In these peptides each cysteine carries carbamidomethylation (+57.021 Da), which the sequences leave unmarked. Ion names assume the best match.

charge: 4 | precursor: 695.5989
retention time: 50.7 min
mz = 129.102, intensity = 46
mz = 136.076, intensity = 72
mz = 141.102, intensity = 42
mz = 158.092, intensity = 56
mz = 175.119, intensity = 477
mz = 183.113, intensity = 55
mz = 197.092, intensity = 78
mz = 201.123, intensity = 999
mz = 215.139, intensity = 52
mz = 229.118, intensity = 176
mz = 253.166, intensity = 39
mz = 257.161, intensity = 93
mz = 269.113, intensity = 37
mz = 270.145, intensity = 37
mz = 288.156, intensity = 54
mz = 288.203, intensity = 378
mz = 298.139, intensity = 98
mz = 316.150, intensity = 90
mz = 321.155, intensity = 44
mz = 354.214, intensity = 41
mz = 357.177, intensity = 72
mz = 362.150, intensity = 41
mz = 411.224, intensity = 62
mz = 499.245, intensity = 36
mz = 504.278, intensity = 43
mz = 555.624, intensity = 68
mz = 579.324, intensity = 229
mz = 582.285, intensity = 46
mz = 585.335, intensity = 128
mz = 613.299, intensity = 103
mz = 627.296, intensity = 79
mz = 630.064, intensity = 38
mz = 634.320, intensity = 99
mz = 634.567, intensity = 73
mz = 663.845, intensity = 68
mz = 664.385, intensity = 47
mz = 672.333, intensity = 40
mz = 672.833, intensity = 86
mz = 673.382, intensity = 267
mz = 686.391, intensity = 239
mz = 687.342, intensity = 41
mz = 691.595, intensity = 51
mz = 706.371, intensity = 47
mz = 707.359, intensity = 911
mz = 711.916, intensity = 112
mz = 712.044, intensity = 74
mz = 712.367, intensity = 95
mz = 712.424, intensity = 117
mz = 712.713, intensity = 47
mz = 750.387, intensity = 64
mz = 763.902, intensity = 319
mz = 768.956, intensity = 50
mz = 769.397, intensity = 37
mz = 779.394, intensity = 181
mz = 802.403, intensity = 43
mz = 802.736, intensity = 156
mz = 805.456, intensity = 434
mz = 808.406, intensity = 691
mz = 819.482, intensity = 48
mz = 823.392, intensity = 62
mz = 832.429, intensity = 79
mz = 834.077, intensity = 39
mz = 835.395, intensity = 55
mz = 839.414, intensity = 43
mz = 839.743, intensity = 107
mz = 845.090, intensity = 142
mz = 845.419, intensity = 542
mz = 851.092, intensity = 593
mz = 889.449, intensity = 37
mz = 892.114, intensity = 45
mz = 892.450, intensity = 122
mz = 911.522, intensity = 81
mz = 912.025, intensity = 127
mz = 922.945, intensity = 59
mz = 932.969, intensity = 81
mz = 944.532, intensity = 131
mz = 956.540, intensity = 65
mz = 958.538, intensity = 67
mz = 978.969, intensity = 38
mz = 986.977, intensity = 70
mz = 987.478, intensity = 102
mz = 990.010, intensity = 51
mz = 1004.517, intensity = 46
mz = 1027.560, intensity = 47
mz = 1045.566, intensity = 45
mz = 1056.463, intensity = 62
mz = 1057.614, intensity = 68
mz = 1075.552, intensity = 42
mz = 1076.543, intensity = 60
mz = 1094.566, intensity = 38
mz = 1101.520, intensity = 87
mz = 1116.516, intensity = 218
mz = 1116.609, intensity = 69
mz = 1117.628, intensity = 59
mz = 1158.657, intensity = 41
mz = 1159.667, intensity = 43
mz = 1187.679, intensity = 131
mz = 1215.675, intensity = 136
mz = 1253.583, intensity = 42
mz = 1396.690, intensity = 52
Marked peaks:
- 201.123: a2
- 707.359: y11 2+
- 808.406: y20 3+
- 851.092: y21 3+
- 175.119: y1
- 763.902: y12 2+
- 579.324: y4
- 1116.516: b10
- 779.394: y19 3+
- 229.118: b2
- 932.969: y15 2+
- 832.429: y13 2+
- 627.296: b11 2+
- 712.044: y17 3+
- 136.076: imm(Y)
- 357.177: b3
- 663.845: y10 2+
- 750.387: y18 3+
- 823.392: y6
- 158.092: y1-NH3
- 288.156: internal ISS
- 1396.690: y11-NH3
- 321.155: y2-NH3
- 1253.583: b11
- 889.449: y14 2+
- 270.145: internal ISS-H2O
Peptide call: DLQSSDRLSNHISSLFREDQIYR
P(correct): 99%
Next best: none
Calculated mass: 2778.3685 Da
Precursor mass error: -0.7 ppm
Backbone bonds with an ion: 14 of 22
Protein match: Glucose-6-phosphate 1-dehydrogenase (G6PD, P11413)
Protein's organism: Homo sapiens
Neutral mass: 2778.366 Da
Order not fixed by the main ion series: D1-L2, R7-L8, S14-R17, E18-D19, Q20-Y22

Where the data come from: The sample under study is from Homo sapiens. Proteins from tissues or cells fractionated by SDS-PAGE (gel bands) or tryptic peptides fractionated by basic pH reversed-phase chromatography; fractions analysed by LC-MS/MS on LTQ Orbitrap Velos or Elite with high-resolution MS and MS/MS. Sample conditions: clinical group: histologically normal; time: adult; material: natural killer cells; extract: basic reversed-phase peptide fractionation; method: basic reversed-phase fractionation, LTQ Orbitrap Elite; fraction: 22. The proteins underwent trypsin digestion. For these spectra the fragmentation method was HCD.